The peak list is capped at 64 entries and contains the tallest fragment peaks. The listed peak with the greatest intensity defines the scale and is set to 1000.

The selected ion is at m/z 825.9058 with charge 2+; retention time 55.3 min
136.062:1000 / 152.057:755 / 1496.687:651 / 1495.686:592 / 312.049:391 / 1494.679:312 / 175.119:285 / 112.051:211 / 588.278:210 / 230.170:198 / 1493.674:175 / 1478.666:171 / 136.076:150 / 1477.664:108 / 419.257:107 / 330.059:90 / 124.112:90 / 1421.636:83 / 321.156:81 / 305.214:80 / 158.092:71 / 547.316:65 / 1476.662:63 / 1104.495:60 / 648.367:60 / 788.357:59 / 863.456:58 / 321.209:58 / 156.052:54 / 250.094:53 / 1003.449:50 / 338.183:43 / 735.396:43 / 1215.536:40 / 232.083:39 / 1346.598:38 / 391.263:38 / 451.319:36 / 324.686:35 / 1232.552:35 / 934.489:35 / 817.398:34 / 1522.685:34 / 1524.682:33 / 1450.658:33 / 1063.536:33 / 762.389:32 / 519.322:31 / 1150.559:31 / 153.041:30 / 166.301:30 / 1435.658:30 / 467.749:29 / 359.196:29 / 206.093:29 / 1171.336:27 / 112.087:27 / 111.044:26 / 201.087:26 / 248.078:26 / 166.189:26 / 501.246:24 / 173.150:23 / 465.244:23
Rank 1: [TMTpro]-NQTSQAESYYR (confidence 0.99)
Monoisotopic mass: 1649.7970 Da
Precursor mass error: +0.0 ppm
Matched intensity: 24%
From protein: Nonsense-mediated mRNA decay factor SMG7 (SMG7, Q92540)
Position in protein: 166-176
Residues whose order the peaks leave open: none
Marked peaks:
136.062:1000 <unassigned> / 152.057:755 <unassigned> / 1496.687:651 <unassigned> / 1495.686:592 <unassigned> / 312.049:391 <unassigned> / 1494.679:312 <unassigned> / 175.119:285 <y1> / 112.051:211 <unassigned> / 588.278:210 <y4> / 230.170:198 <unassigned> / 1493.674:175 <unassigned> / 1478.666:171 <unassigned> / 136.076:150 <imm Y> / 1477.664:108 <unassigned> / 419.257:107 <b1> / 330.059:90 <unassigned> / 124.112:90 <unassigned> / 1421.636:83 <unassigned> / 321.156:81 <y2-NH3> / 305.214:80 <intact tag> / 158.092:71 <y1-NH3> / 547.316:65 <b2> / 1476.662:63 <unassigned> / 1104.495:60 <y9> / 648.367:60 <b3> / 788.357:59 <y6> / 863.456:58 <b5> / 321.209:58 <unassigned> / 156.052:54 <unassigned> / 250.094:53 <unassigned> / 1003.449:50 <y8> / 338.183:43 <y2> / 735.396:43 <b4> / 1215.536:40 <y10-NH3> / 232.083:39 <unassigned> / 1346.598:38 <unassigned> / 391.263:38 <a1> / 451.319:36 <unassigned> / 324.686:35 <unassigned> / 1232.552:35 <y10> / 934.489:35 <b6> / 817.398:34 <p-NH3(2+)> / 1522.685:34 <unassigned> / 1524.682:33 <unassigned> / 1450.658:33 <unassigned> / 1063.536:33 <b7> / 762.389:32 <unassigned> / 519.322:31 <a2> / 1150.559:31 <b8> / 153.041:30 <unassigned> / 166.301:30 <unassigned> / 1435.658:30 <unassigned> / 467.749:29 <unassigned> / 359.196:29 <unassigned> / 206.093:29 <unassigned> / 1171.336:27 <unassigned> / 112.087:27 <imm R-NH3> / 111.044:26 <unassigned> / 201.087:26 <unassigned> / 248.078:26 <unassigned> / 166.189:26 <unassigned> / 501.246:24 <y3> / 173.150:23 <unassigned> / 465.244:23 <unassigned>

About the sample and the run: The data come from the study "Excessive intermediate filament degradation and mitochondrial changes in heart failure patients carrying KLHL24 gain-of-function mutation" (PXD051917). Sample species: Homo sapiens. The peptides come from proteins digested with trypsin. Measured on Orbitrap Exploris 480 (HCD).